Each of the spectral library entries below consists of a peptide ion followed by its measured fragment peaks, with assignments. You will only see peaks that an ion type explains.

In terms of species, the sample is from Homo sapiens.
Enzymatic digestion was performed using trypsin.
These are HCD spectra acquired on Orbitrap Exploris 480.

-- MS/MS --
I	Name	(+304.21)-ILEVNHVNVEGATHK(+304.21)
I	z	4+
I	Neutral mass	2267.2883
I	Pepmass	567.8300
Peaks
110.071 | 100 [imm(H)]
186.124 | 5 [internal VN-28]
209.140 | 4 [internal HV-28]
214.119 | 8 [internal VN]
237.135 | 3 [internal HV]
252.109 | 4 [internal NH]
294.693 | 16 [y2^2]
305.215 | 9 [whole tag]
345.217 | 4 [y3^2]
351.178 | 4 [internal VNH]
390.304 | 4 [a1]
409.247 | 3 [y5^2]
418.298 | 14 [b1]
451.320 | 36 [y1]
497.288 | 3 [b6-17^2]
505.801 | 10 [b6^2]
531.383 | 9 [b2]
555.336 | 3 [b7^2]
580.324 | 3 [y8^2]
588.379 | 12 [y2]
603.844 | 3 [b8-17^2]
612.357 | 9 [b8^2]
660.425 | 25 [b3]
661.891 | 4 [b9^2]
689.427 | 5 [y3]
759.494 | 11 [b4]
817.485 | 4 [y5]
873.537 | 23 [b5]
946.530 | 3 [y6]
Chance of being right: 99%